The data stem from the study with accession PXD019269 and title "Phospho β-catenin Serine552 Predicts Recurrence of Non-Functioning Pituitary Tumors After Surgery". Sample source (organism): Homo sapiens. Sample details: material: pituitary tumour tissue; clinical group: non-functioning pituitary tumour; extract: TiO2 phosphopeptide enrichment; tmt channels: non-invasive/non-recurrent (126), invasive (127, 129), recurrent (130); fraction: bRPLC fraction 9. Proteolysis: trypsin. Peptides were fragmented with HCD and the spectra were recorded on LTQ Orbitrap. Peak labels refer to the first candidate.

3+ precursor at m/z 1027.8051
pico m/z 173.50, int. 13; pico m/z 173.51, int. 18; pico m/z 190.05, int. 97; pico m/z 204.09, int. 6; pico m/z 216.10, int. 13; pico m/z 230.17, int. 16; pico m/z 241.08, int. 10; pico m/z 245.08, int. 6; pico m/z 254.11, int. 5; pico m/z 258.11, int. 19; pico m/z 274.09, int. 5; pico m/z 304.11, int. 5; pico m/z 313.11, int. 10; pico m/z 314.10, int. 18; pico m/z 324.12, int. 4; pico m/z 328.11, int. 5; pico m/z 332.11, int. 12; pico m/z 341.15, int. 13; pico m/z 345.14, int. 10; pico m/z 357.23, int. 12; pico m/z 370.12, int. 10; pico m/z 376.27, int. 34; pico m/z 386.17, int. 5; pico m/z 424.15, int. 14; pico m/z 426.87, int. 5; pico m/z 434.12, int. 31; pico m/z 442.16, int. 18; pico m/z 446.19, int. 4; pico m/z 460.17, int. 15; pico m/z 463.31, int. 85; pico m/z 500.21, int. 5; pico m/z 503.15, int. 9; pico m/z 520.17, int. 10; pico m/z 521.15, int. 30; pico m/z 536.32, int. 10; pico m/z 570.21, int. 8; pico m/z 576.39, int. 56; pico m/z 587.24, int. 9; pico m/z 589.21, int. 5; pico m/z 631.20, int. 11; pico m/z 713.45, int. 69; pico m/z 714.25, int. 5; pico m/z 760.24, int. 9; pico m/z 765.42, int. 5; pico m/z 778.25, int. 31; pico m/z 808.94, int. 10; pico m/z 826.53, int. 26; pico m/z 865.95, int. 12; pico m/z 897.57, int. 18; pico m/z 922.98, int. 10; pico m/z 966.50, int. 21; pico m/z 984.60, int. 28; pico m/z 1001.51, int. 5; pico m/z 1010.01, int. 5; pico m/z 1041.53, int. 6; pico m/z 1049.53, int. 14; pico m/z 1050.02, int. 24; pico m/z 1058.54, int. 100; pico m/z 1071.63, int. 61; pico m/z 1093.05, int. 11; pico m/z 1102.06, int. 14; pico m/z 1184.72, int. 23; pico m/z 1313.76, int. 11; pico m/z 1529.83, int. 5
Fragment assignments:
* 376.27 = y1
* 463.31 = y2
* 576.39 = y3
* 713.45 = y4
* 357.23 = y4²⁺
* 826.53 = y5
* 897.57 = y6
* 984.60 = y7
* 1071.63 = y8
* 536.32 = y8²⁺
* 1184.72 = y9
* 1313.76 = y10
* 1529.83 = y12
* 765.42 = y12²⁺
* 808.94 = y13²⁺
* 865.95 = y14²⁺
* 922.98 = y15²⁺
* 966.50 = y16²⁺
* 1010.01 = y17²⁺
* 1058.54 = y18²⁺
* 1102.06 = y19²⁺
* 190.05 = b1
* 434.12 = b3
* 521.15 = b4
* 778.25 = b6
* 1001.51 = y17-NH3²⁺
* 1049.53 = y18-H2O²⁺
* 1050.02 = y18-NH3²⁺
* 1093.05 = y19-H2O²⁺
* 370.12 = b3-CH4SO
* 503.15 = b4-H2O
* 631.20 = b5-H2O
* 714.25 = b6-CH4SO
* 760.24 = b6-H2O
* 216.10 = int(SQ)
* 245.08 = int(ED)
* 258.11 = int(QE)
* 304.11 = int(SSE)
* 314.10 = int(EDS-H2O)
* 332.11 = int(EDS)
* 345.14 = int(SQE)
* 386.17 = int(PSSN)
* 446.19 = int(SQET)
* 460.17 = int(EDSQ)
* 500.21 = int(PSSNN)
* 587.24 = int(PSSNNS)
* 230.17 = tag ion
Best candidate: (ac)-M(ox)EDSQETSPSSNNSSEELSSALHLSK(tmt)
Match probability: 0.99
PTMs: acetylation on the N-terminus, oxidation on M1 and a TMT 6/10/11-plex tag on K26; Error: +0.1 ppm; Matched intensity: 87%; Backbone bonds with an ion: 22 of 25; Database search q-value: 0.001; Taxon: Homo sapiens; Residues the ladder does not order: E2-D3, Q5-E6, S15-E16